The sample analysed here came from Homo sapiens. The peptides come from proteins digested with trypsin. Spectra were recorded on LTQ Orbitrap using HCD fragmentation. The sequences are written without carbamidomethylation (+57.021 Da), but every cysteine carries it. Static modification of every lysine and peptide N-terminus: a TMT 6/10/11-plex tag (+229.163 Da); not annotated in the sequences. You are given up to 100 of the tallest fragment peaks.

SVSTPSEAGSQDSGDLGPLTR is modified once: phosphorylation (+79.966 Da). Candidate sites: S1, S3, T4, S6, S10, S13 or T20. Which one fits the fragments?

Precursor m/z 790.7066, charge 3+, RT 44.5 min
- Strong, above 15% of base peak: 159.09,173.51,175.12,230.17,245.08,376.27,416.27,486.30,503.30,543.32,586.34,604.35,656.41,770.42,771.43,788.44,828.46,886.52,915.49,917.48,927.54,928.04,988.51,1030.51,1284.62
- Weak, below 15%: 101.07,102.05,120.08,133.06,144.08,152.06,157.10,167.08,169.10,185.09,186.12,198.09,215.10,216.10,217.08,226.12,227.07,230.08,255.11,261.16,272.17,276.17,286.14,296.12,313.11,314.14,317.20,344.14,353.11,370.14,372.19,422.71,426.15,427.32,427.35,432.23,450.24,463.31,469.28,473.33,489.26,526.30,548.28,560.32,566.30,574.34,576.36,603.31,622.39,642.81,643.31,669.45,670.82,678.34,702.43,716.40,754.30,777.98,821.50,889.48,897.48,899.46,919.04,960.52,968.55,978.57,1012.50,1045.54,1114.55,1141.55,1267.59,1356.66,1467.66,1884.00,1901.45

Agreement with y9+ at 915.49 and y10+ at 1030.51 is found for S10 but not for S13. ion(s): b6+ at 788.44, b7+ at 917.48 and b8+ at 988.51 | fits: S10 | does not fit: S6. Ion evidence (b4+ at 604.35, b7+ at 917.48 and b8+ at 988.51) fits S10, not T4. So it is S10: SVSTPSEAGS(ph)QDSGDLGPLTR.

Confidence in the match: firm, 99%
Fragment annotation: 604.35 [b4+]; 543.32 [y5+]; 917.48 [b7+]; 656.41 [y6+]; 915.49 [y9+]; 486.30 [y4+]; 988.51 [b8+]; 788.44 [b6+]; 1030.51 [y10+]; 586.34 [b4-H2O+]; 828.46 [y8+]; 503.30 [b3+]; 1284.62 [y13-H3PO4+]; 230.17 [whole tag]; 416.27 [b2+]; 175.12 [y1+]; 771.43 [y7+]; 770.42 [b6-H2O+]; 102.05 [Imm-E]; 1012.50 [y10-H2O+]; 576.36 [a4+]; 276.17 [y2+]; 889.48 [a7+]; 296.12 [int PSE-H2O]; 899.46 [b7-H2O+]; 317.20 [b1+]; 167.08 [int PS-H2O]; 1045.54 [b9+]; 314.14 [int PSE]; 217.08 [int SE]; 1141.55 [y11-NH3+]; 526.30 [y5-NH3+]; 643.31 [y13-H3PO4++ 13C]; 186.12 [y3-H2O++]; 897.48 [y9-H2O+]; 1114.55 [b10-H3PO4+]; 642.81 [y13-H3PO4++]; 286.14 [int STP]; 960.52 [a8+]; 678.34 [y14-H3PO4++]; 469.28 [y4-NH3+]; 101.07 [Imm-Q]; 157.10 [int PS-CO]; 185.09 [int PS]